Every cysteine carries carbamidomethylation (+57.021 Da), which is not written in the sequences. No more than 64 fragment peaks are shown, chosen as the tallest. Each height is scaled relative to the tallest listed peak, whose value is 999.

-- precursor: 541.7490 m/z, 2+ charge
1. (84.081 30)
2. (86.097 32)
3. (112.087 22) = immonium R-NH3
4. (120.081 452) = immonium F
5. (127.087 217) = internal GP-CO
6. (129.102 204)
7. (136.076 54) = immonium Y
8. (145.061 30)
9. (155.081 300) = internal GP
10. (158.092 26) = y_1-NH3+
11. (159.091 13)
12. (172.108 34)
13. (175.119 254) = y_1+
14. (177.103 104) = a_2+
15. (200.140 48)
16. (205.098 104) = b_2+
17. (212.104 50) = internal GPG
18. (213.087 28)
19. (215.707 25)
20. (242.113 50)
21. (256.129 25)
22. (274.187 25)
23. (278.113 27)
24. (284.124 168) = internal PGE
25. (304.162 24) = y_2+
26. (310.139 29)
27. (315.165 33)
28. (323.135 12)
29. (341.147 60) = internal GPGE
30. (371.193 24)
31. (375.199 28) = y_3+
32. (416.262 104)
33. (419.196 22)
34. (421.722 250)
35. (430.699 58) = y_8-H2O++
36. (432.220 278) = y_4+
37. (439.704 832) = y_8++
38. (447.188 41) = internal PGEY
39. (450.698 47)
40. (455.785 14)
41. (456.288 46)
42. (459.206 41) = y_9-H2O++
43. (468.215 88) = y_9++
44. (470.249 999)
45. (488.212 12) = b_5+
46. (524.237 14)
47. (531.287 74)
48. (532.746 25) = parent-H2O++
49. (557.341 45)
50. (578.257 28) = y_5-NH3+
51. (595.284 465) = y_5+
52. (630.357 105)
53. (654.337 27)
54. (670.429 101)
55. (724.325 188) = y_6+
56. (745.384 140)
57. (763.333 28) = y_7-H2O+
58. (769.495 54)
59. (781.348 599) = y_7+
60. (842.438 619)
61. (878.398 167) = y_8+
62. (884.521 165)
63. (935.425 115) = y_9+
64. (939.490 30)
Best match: FGPGEYGAER
Assignment confidence: high, 99%
Mods: none | Monoisotopic mass: 1081.4829 Da | Precursor mass error: +0.5 ppm | Matched intensity: 58% | Bonds covered: 9 of 9 | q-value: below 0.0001 | Source protein: Nucleotide-binding protein (FRAAL6506, Q0RBQ5) | Taxon: Frankia alni | Order taken from the database: none
Likely co-fragmented peptide: SGPPDVDAAVR (2+, m/z 542.27): b_2+ 145.06, b_3+ 242.11, y_2+ 274.19, y_4+ 416.26, y_5+ 531.29, y_6+ 630.36, y_7+ 745.38, y_8+ 842.44, y_9+ 939.49

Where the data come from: Organism(s): Frankia alni ACN14a. Sample conditions: strain: ACN14a. Enzyme used for proteolysis: trypsin. Spectra were acquired on Q Exactive.